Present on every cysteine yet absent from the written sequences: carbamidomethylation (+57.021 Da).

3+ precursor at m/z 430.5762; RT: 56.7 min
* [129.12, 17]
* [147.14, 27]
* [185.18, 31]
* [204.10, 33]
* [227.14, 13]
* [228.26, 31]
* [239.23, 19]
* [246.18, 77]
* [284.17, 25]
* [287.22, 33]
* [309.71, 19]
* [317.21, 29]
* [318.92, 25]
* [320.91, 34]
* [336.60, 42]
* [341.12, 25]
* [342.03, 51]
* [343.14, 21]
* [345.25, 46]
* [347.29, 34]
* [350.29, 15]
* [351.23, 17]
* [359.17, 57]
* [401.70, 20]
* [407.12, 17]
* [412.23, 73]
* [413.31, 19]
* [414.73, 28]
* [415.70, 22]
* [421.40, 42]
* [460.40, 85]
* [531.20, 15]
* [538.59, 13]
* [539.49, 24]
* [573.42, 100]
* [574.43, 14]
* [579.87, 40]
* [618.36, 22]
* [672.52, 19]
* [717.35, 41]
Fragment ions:
- 129.12: y1-H2O
- 147.14: y1
- 287.22: y5++
- 309.71: b5++
- 336.60: y6++
- 347.29: y3
- 350.29: b6-H2O++
- 359.17: b6++
- 401.70: y7++
- 460.40: y4
- 573.42: y5
- 574.43: y5 isotope
- 579.87: y10++
- 618.36: b5
- 672.52: y6
- 717.35: b6
Putative peptide: MKNDEVLLSIK
Confidence in the match: 99%
Other candidates: none
Modified residues: none | Precursor error: +0.5 ppm | Intensity explained: 44% | From protein: Oligopeptide ABC transporter, ATP-binding protein (oppF, A0A0H3KBU5) | Position in protein: 1-11 | Species: Staphylococcus aureus

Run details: The biological source of the sample is Staphylococcus aureus subsp. aureus str. Newman. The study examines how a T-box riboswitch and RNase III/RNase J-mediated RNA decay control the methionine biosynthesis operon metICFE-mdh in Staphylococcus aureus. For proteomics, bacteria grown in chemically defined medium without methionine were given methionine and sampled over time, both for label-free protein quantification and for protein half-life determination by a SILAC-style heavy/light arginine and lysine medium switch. Sample conditions: strain: Newman; material: cells; medium: chemically defined medium without methionine; treatment: methionine addition after methionine deprivation; dose: 10 mM methionine; time: 240 min after methionine addition; method: Orbitrap Elite, label-free. Protein cleavage by trypsin. Fragmentation was done with CID. Fragment m/z values are accurate only to about 0.5.